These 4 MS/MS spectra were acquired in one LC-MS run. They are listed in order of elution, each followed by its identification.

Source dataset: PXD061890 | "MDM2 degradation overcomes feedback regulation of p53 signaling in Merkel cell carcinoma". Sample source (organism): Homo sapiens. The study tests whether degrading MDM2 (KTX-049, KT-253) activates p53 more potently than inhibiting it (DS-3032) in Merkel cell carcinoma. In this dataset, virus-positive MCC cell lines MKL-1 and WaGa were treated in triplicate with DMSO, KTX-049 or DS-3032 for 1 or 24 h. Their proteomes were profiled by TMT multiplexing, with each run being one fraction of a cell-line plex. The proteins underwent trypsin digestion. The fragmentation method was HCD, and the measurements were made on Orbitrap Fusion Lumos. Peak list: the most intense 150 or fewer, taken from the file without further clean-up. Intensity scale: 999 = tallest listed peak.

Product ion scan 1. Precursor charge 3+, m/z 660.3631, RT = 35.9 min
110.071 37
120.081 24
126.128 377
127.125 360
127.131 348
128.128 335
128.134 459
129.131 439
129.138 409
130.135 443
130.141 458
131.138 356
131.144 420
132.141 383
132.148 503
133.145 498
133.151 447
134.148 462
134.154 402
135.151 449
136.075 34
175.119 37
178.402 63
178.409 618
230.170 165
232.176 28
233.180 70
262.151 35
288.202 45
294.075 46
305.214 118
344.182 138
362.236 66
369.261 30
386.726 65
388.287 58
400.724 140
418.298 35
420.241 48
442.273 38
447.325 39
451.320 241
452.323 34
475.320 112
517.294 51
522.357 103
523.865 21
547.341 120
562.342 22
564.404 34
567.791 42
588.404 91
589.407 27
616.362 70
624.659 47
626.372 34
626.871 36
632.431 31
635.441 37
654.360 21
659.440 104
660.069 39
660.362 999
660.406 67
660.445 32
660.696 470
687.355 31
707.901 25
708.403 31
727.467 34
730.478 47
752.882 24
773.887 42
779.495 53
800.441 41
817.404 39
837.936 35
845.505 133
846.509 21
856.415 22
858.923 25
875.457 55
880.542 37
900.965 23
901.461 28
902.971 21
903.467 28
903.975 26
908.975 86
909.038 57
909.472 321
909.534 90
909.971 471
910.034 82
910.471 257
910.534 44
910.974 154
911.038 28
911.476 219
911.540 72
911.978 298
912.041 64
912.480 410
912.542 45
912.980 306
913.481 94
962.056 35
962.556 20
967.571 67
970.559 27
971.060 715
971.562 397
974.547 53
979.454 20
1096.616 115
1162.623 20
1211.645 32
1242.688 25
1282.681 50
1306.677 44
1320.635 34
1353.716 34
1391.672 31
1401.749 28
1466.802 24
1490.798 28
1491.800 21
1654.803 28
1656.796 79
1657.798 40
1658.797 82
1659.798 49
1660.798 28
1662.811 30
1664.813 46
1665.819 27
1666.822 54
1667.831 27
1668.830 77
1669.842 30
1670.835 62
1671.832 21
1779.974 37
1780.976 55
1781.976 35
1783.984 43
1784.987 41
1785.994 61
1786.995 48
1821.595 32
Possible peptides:
1) [+304.2071]-GILAADESTGSIAK[+304.2071] and a potassium ion in place of a proton (+37.956 Da), position not fixed by the fragments (90%)
Protein's organism: Homo sapiens
Assignments:
660.362  prec^3
132.148  reporter
133.145  reporter
660.696  prec^3+i
134.148  reporter
128.134  reporter
130.141  reporter
135.151  reporter
133.151  reporter
130.135  reporter
129.131  reporter
131.144  reporter
129.138  reporter
134.154  reporter
132.141  reporter
126.128  reporter
127.125  reporter
131.138  reporter
127.131  reporter
128.128  reporter
451.320  y1
845.505  b6
305.214  tag ion
475.320  b2
522.357  y2
588.404  b3
967.571  y7
362.236  b1
779.495  y5
730.478  b5
567.791  y8^2
447.325  a2
880.542  y6
635.441  y3
1320.635  y10
452.323  y1+i
1391.672  y11
589.407  b3+i
752.882  y12^2
654.360  prec-18^3
846.509  b6+i

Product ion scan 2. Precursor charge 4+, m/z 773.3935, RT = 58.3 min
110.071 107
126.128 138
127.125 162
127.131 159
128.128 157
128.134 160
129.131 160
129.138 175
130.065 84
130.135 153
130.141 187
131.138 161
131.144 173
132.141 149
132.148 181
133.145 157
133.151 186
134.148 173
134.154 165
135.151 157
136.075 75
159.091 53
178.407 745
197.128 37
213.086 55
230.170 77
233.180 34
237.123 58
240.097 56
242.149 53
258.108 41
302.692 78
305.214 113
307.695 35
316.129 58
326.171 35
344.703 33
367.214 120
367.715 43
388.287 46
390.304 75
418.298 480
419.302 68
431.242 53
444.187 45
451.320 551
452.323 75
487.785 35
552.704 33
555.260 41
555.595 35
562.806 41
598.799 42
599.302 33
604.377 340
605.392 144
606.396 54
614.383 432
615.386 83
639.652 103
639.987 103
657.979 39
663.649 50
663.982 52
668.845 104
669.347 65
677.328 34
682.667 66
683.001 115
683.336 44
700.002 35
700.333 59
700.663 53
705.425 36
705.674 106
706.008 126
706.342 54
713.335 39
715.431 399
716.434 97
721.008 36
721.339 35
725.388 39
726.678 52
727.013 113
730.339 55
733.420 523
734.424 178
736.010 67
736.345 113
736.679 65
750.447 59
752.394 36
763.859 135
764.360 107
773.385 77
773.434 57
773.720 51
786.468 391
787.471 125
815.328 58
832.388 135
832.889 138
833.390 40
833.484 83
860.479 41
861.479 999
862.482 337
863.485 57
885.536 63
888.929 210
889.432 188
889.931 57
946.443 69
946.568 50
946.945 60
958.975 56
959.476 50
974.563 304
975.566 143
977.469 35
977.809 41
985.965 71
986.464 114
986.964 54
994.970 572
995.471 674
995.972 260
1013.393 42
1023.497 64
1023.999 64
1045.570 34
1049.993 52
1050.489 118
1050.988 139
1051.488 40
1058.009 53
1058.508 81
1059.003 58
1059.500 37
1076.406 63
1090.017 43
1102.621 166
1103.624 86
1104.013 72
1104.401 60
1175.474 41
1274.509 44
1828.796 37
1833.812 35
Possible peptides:
1) [+304.2071]-IWEQIQPDLHTNDEC[+57.0215]VATYK[+304.2071] + a sodium ion in place of a proton (+21.982 Da) (site open) (90%)
Protein's organism: Homo sapiens
Assignments:
861.479  b4
995.471  y14^2+i
994.970  y14^2
451.320  y1
733.420  b3
418.298  b1
614.383  y2
715.431  y3
786.468  y4
604.377  b2
862.482  b4+i
974.563  b5
995.972  y14^2+2i
888.929  y12^2
889.432  y12^2+i
130.141  reporter
133.151  reporter
132.148  reporter
734.424  b3+i
129.138  reporter
131.144  reporter
134.148  reporter
1102.621  b6
134.154  reporter
127.125  reporter
131.138  reporter
129.131  reporter
128.134  reporter
127.131  reporter
133.145  reporter
128.128  reporter
135.151  reporter
130.135  reporter
132.141  reporter
975.566  b5+i
1050.988  y15-17^2+i
832.889  y11^2+i
126.128  reporter
832.388  y11^2
763.859  y10^2
787.471  y4+i
1050.489  y15-17^2
986.464  y14-17^2
305.214  tag ion
764.360  y10^2+i
110.071  imm(H)
716.434  y3+i
1103.624  b6+i
833.484  a4
615.386  y2+i
390.304  a1
452.323  y1+i
136.075  imm(Y)
985.965  y14-18^2
946.443  y13^2
419.302  b1+i
1023.999  b14^2+i
1023.497  b14^2
885.536  y5
946.945  y13^2+i
316.129  int. WE
889.931  y12^2+2i
863.485  b4+2i
958.975  b13^2
240.097  int. EQ-18
213.086  int. PD
986.964  y14-17^2+i
242.149  int. QI
159.091  imm(W)
663.982  y14^3+i
1049.993  y15-18^2
663.649  y14^3
959.476  b13^2+i
946.568  a5
444.187  int. WEQ
258.108  int. EQ
555.260  y11^3
1051.488  y15-17^2+2i
833.390  y11^2+2i
713.335  y9^2
705.425  a3
326.171  int. PDL
307.695  y2^2
555.595  y11^3+i
1045.570  y6

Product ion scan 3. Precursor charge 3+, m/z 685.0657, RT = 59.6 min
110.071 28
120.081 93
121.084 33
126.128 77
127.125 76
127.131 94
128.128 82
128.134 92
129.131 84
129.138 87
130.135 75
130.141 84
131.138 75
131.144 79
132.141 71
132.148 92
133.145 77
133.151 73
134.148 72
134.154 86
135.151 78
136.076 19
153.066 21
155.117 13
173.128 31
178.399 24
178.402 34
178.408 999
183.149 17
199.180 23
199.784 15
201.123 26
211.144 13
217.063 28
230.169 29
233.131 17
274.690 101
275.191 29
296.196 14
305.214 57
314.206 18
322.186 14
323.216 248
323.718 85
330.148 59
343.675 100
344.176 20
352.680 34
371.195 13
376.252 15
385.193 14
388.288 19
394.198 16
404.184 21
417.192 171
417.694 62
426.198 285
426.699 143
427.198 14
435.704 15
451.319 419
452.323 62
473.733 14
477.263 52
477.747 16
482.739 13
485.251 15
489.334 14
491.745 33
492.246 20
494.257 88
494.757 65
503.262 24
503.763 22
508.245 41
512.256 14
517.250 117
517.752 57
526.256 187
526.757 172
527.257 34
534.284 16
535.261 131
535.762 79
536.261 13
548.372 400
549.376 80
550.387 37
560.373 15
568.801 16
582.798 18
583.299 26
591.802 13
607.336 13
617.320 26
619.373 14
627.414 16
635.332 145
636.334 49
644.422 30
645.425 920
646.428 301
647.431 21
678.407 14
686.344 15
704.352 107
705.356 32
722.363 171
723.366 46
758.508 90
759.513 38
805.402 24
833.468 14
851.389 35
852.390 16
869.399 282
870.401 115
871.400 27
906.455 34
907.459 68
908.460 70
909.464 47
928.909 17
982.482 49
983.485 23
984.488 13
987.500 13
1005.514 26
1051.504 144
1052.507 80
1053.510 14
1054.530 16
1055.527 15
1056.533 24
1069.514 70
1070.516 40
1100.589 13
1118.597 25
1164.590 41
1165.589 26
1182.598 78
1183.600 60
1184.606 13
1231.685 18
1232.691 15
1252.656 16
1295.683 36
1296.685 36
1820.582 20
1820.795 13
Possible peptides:
1) [+304.2071]-GN[+0.9840]GTSM[+15.9949]ISLIIPPK[+304.2071] (98%)
Monoisotopic mass: 2052.1786 Da | Backbone bonds with an ion: 12 of 13 | Protein's organism: Homo sapiens | Residues whose order the peaks leave open: G1-N2
Assignments:
645.425  y3
451.319  y1
548.372  y2
646.428  y3+i
869.399  b6
323.216  y3^2
722.363  b5
635.332  b4
1051.504  b8-18
870.401  b6+i
704.352  b5-18
274.690  y2^2
127.131  reporter
128.134  reporter
132.148  reporter
758.508  y4
129.138  reporter
134.154  reporter
323.718  y3^2+i
129.131  reporter
130.141  reporter
128.128  reporter
549.376  y2+i
1052.507  b8-18+i
131.144  reporter
135.151  reporter
1182.598  b9
126.128  reporter
133.145  reporter
127.125  reporter
131.138  reporter
130.135  reporter
133.151  reporter
134.148  reporter
132.141  reporter
1069.514  b8
452.323  y1+i
1183.600  b9+i
305.214  tag ion
477.263  b2
636.334  b4+i
982.482  b7
723.366  b5+i
1164.590  b9-18
1070.516  b8+i
759.513  y4+i
1296.685  b10+i
1295.683  b10
851.389  b6-18
705.356  b5-18+i
173.128  int. IS-28
275.191  y2^2+i
871.400  b6+2i
1165.589  b9-18+i
1005.514  b8-64
201.123  int. IS
617.320  b4-18
1118.597  b9-64
805.402  b6-64
983.485  b7+i
647.431  y3+2i
1231.685  b10-64
314.206  int. ISL
183.149  int. IP-28
852.390  b6-18+i
627.414  y3-18
534.284  b3
1232.691  b10-64+i
1053.510  b8-18+2i
296.196  int. ISL-18
1184.606  b9+2i
607.336  a4
984.488  b7+2i
211.144  int. IP

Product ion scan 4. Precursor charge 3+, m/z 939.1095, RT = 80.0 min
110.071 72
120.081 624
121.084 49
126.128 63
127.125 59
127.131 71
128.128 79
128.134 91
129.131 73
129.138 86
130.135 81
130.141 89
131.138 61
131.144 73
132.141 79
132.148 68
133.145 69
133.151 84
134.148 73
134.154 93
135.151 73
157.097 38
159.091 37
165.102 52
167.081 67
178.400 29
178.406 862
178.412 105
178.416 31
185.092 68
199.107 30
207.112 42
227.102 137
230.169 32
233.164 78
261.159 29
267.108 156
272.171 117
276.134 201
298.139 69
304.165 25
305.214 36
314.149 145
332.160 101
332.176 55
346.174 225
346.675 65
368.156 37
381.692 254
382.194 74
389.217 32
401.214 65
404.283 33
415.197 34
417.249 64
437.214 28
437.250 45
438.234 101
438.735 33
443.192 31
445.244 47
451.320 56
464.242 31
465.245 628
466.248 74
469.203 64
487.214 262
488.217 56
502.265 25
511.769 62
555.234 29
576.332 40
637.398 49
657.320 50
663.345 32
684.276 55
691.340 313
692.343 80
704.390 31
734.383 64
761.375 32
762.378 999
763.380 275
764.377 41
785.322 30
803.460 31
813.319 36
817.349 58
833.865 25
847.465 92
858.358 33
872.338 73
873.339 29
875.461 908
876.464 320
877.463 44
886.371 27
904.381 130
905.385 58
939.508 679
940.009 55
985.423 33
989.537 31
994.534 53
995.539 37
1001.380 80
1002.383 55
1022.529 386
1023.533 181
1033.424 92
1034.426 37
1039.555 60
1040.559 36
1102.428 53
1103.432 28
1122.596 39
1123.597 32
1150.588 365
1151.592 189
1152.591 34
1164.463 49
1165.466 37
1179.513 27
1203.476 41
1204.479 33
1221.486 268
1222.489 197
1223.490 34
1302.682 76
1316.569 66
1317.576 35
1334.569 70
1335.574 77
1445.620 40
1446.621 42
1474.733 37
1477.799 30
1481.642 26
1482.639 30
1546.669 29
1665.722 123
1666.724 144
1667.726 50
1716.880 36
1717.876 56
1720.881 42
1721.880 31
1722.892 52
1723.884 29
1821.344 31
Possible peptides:
1) [+304.2071]-C[+57.0215]PEALFQPSFLGMESC[+57.0215]GIHETT (99%)
Monoisotopic mass: 2814.2988 Da | Backbone bonds with an ion: 15 of 21 | Residues whose order the peaks leave open: P2-E3, P8-S9, G17-I18, H19-T22
Assignments:
762.378  b4
875.461  b5
465.245  b1
120.081  imm(F)
1022.529  b6
1150.588  b7
876.464  b5+i
691.340  b3
763.380  b4+i
1221.486  y11
487.214  y4
276.134  int. FQ
1222.489  y11+i
1151.592  b7+i
1023.533  b6+i
267.108  int. HE
314.149  int. PSF-18
1666.724  y15+i
227.102  int. PE
904.381  y8
1665.722  y15
332.160  int. PSF
134.154  reporter
847.465  a5
1033.424  y9
128.134  reporter
130.141  reporter
129.138  reporter
133.151  reporter
130.135  reporter
692.343  b3+i
132.141  reporter
128.128  reporter
233.164  int. LF-28
1335.574  y12+i
466.248  b1+i
134.148  reporter
131.144  reporter
135.151  reporter
129.131  reporter
110.071  imm(H)
127.131  reporter
1334.569  y12
133.145  reporter
298.139  int. PEA
185.092  int. PS
132.148  reporter
167.081  int. PS-18
1316.569  y12-18
734.383  a4
469.203  y4-18
126.128  reporter
131.138  reporter
127.125  reporter
905.385  y8+i
817.349  y7
488.217  y4+i
994.534  a6
1667.726  y15+2i
657.320  y6
1164.463  y10
121.084  imm(F)+i
445.244  int. PSFL
437.250  a1
877.463  b5+2i
764.377  b4+2i
1203.476  y11-18
1122.596  a7
157.097  int. PS-28
1034.426  y9+i
368.156  int. HET
995.539  a6+i
1165.466  y10+i
305.214  tag ion
1317.576  y12-18+i
1152.591  b7+2i
1223.490  y11+2i
1204.479  y11-18+i
1123.597  a7+i
663.345  a3
389.217  int. LFQ
1482.639  y13+i
199.107  int. PE-28
261.159  int. LF
437.214  int. GIHE
886.371  y8-18
1481.642  y13
502.265  int. PSFLG